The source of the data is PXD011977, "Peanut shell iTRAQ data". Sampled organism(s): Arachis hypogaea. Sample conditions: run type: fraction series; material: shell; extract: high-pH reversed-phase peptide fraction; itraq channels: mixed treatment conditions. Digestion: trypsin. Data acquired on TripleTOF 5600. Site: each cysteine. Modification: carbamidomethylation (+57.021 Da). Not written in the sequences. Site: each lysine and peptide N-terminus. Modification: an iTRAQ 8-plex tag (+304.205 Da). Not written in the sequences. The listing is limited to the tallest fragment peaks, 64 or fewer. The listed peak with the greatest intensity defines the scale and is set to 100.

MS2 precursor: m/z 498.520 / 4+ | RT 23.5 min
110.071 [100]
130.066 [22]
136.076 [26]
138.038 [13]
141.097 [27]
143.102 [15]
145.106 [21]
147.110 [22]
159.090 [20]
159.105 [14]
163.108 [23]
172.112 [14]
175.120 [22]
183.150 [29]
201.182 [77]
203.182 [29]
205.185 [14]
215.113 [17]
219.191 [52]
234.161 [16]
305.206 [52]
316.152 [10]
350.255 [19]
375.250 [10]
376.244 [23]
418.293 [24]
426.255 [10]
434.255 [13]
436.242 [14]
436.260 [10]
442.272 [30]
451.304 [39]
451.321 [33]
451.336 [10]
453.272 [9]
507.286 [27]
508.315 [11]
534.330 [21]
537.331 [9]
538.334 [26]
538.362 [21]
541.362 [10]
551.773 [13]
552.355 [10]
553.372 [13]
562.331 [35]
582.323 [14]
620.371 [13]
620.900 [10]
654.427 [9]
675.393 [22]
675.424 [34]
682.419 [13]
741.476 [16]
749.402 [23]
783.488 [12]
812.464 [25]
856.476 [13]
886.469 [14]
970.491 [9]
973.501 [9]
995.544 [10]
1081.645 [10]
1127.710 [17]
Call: AWLHVLGEDQSK
Est. probability: 0.98
PTMs: only the fixed ones
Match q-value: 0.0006
Ion assignments:
110.071 [100] "H immonium"
130.066 [22] "unassigned"
136.076 [26] "unassigned"
138.038 [13] "unassigned"
141.097 [27] "unassigned"
143.102 [15] "unassigned"
145.106 [21] "unassigned"
147.110 [22] "unassigned"
159.090 [20] "W immonium"
159.105 [14] "unassigned"
163.108 [23] "unassigned"
172.112 [14] "unassigned"
175.120 [22] "unassigned"
183.150 [29] "unassigned"
201.182 [77] "unassigned"
203.182 [29] "unassigned"
205.185 [14] "unassigned"
215.113 [17] "unassigned"
219.191 [52] "unassigned"
234.161 [16] "unassigned"
305.206 [52] "unassigned"
316.152 [10] "unassigned"
350.255 [19] "unassigned"
375.250 [10] "unassigned"
376.244 [23] "b1"
418.293 [24] "unassigned"
426.255 [10] "unassigned"
434.255 [13] "unassigned"
436.242 [14] "unassigned"
436.260 [10] "unassigned"
442.272 [30] "unassigned"
451.304 [39] "unassigned"
451.321 [33] "y1"
451.336 [10] "unassigned"
453.272 [9] "unassigned"
507.286 [27] "unassigned"
508.315 [11] "unassigned"
534.330 [21] "a2"
537.331 [9] "unassigned"
538.334 [26] "unassigned"
538.362 [21] "unassigned"
541.362 [10] "unassigned"
551.773 [13] "unassigned"
552.355 [10] "unassigned"
553.372 [13] "unassigned"
562.331 [35] "b2"
582.323 [14] "unassigned"
620.371 [13] "unassigned"
620.900 [10] "unassigned"
654.427 [9] "unassigned"
675.393 [22] "unassigned"
675.424 [34] "b3"
682.419 [13] "unassigned"
741.476 [16] "unassigned"
749.402 [23] "unassigned"
783.488 [12] "unassigned"
812.464 [25] "b4"
856.476 [13] "unassigned"
886.469 [14] "unassigned"
970.491 [9] "unassigned"
973.501 [9] "unassigned"
995.544 [10] "unassigned"
1081.645 [10] "b7"
1127.710 [17] "unassigned"